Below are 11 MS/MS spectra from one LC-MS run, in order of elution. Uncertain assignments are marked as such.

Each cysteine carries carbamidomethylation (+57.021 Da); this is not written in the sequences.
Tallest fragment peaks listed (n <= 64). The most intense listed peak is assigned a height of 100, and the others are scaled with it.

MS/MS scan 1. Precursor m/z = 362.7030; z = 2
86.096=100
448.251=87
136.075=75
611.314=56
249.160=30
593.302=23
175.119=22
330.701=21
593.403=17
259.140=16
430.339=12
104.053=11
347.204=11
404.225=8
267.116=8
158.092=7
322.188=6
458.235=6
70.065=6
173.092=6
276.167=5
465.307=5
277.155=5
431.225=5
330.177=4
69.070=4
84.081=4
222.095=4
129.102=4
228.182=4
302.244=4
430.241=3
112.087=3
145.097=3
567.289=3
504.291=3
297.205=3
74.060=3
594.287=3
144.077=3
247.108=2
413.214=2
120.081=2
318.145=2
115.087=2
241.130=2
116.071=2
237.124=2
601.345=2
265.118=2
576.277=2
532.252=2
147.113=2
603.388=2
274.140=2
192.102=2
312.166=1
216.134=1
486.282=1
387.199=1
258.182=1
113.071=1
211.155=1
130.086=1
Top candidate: unknown

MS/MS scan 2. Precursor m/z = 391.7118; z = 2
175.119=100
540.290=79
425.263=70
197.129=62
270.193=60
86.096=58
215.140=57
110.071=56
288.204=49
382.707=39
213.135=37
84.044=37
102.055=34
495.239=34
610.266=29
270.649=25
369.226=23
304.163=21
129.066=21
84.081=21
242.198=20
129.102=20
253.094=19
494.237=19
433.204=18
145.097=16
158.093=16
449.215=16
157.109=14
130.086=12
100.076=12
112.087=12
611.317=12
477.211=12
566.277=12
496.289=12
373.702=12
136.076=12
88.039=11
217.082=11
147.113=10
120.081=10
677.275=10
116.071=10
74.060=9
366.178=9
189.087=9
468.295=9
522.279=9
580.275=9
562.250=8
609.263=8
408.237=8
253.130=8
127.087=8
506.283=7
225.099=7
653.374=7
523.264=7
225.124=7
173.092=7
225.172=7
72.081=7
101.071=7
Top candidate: unassigned

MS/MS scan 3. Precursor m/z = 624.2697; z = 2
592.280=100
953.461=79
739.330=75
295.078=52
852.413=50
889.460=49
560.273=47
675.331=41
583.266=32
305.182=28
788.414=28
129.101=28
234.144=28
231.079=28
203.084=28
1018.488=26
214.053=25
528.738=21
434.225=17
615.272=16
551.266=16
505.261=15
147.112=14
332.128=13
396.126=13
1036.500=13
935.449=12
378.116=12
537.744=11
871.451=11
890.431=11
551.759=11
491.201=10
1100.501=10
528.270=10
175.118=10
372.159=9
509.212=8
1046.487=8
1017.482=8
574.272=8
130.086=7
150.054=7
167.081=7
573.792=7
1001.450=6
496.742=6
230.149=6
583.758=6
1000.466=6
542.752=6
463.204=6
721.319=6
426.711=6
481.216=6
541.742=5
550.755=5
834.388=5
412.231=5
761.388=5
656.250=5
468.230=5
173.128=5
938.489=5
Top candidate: no peptide assigned

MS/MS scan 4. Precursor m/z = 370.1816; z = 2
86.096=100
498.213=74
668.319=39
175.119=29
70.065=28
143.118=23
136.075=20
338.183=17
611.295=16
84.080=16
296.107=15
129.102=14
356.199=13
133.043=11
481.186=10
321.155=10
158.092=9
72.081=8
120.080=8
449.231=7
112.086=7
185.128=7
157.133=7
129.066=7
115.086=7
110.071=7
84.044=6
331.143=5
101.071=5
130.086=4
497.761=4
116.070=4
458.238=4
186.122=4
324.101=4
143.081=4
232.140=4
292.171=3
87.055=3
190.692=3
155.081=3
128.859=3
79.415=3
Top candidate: AGFMASR
Certainty: very low, 25%
Fragment assignments: 175.119 [y1], 611.295 [y5], 668.319 [y6], 129.066 [b2], 158.092 [y1-NH3], 101.071 [a2], 112.086 [immonium R-NH3], 120.080 [immonium F]

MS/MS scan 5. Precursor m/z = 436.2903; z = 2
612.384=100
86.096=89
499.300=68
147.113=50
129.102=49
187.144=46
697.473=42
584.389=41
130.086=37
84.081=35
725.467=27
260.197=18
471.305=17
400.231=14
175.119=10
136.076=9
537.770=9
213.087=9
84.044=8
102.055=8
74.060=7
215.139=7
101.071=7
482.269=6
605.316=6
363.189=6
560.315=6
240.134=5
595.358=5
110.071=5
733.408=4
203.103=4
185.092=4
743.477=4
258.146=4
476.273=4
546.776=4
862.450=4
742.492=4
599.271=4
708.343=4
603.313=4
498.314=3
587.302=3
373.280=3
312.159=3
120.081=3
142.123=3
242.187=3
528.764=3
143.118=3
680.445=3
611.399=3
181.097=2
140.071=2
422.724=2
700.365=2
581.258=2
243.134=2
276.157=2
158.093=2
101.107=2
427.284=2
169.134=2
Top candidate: RTAAVLLK
Certainty: low, 60%
Fragment assignments: 147.113 [y1], 260.197 [y2], 373.280 [y3], 400.231 [b4], 499.300 [b5], 612.384 [b6], 725.467 [b7], 129.102 [y1-H2O], 130.086 [y1-NH3], 242.187 [y2-H2O], 482.269 [b5-NH3], 595.358 [b6-NH3], 471.305 [a5], 584.389 [a6], 697.473 [a7], 427.284 [parent-H2O(2+)], 74.060 [immonium T], 84.081 [immonium K-NH3], 86.096 [immonium L/I], 101.107 [immonium K]
Looks chimeric with: TIETEKELSEK, charge 3, m/z 436.23; its peaks: 215.139 [b2], 276.157 [y2], 363.189 [y3], 476.273 [y4], 605.316 [y5], 733.408 [y6], 862.450 [y7]

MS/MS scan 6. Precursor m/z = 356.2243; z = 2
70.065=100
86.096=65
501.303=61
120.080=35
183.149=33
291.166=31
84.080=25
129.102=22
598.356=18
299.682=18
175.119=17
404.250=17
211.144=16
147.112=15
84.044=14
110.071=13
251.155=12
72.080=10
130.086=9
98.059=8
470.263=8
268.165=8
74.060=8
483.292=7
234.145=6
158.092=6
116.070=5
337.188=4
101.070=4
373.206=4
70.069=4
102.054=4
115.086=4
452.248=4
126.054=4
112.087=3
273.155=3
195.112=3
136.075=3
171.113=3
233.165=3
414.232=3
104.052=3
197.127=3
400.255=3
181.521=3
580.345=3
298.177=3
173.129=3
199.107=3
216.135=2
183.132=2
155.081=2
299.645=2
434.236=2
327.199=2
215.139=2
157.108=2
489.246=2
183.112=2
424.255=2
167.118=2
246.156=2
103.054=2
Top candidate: LPPLGSK
Certainty: fairly high, 95%
Bonds covered: 6 of 6 | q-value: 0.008 | Protein's organism: Toxoplasma gondii
Fragment assignments: 147.112 [y1], 234.145 [y2], 291.166 [y3], 404.250 [y4], 501.303 [y5], 251.155 [y5(2+)], 598.356 [y6], 299.682 [y6(2+)], 211.144 [b2], 129.102 [y1-H2O], 130.086 [y1-NH3], 216.135 [y2-H2O], 273.155 [y3-H2O], 483.292 [y5-H2O], 580.345 [y6-H2O], 183.149 [a2], 167.118 [internal PP-CO], 171.113 [internal LG], 195.112 [internal PP], 268.165 [internal PLG], 452.248 [internal PPLGS], 70.065 [immonium P], 84.080 [immonium K-NH3], 86.096 [immonium L/I]

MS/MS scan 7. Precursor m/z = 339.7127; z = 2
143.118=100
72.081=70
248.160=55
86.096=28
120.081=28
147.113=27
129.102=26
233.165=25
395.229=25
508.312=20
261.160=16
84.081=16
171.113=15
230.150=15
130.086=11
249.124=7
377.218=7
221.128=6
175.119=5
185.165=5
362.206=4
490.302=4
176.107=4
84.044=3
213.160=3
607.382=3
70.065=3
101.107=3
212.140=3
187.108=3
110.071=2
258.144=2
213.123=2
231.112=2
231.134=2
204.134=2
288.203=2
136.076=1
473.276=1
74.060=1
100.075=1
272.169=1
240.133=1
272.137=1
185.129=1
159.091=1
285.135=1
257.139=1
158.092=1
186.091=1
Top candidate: unidentified

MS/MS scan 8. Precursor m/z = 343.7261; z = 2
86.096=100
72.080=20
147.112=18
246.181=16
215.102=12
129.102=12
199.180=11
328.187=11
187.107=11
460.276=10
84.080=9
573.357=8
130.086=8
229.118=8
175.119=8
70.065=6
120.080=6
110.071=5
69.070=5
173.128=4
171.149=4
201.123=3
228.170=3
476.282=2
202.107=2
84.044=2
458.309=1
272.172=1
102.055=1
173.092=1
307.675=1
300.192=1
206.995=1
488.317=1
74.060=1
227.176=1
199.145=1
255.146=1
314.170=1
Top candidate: no peptide assigned

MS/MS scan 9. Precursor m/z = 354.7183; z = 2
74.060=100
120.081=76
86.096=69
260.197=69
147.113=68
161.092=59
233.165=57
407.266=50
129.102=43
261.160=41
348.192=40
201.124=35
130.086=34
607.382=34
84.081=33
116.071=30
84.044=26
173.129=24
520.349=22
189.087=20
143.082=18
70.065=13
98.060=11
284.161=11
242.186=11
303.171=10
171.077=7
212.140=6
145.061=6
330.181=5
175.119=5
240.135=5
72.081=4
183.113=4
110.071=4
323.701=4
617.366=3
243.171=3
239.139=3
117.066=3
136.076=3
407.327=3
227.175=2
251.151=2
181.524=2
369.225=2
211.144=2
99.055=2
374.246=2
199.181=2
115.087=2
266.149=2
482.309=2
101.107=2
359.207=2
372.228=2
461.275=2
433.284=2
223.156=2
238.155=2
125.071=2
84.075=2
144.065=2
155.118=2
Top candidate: no confident match

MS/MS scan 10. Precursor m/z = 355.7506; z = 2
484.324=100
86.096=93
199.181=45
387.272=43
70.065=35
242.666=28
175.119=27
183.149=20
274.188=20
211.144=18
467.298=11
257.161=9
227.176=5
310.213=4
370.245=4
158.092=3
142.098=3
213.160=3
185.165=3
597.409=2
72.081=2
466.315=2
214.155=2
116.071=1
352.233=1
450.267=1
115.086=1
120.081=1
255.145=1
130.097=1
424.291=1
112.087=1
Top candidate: unidentified

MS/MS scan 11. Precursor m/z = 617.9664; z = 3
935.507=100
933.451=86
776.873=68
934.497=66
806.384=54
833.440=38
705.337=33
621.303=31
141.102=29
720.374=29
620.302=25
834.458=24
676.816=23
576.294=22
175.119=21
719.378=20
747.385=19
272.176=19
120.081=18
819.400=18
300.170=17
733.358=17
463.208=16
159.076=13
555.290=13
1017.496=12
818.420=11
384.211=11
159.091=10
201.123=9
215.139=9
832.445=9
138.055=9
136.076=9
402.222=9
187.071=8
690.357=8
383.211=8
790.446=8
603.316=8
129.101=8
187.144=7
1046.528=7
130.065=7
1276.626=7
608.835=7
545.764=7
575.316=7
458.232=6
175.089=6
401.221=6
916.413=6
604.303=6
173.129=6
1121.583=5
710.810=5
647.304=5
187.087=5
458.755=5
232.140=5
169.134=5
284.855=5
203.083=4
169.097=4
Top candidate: KVSSSPMETVTCLAEGR
Certainty: low, 40%
Fragment assignments: 175.119 [y1], 232.140 [y2], 705.337 [y6], 806.384 [y7], 1046.528 [b10]
Looks chimeric with: RLEGFSGADITEICQR, charge 3, m/z 617.97; its peaks: 463.208 [y3], 576.294 [y4], 690.357 [b6], 818.420 [b8], 1276.626 [b12]

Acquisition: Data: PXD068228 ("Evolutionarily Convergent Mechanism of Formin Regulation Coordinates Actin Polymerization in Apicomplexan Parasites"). Taxon: Toxoplasma gondii ME49. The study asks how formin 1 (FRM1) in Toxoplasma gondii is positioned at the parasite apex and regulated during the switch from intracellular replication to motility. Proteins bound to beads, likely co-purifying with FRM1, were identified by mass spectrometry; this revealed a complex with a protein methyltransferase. The sample: strain: ME49; extract: in-gel tryptic digest. Protease: trypsin. Data were collected on Orbitrap Eclipse.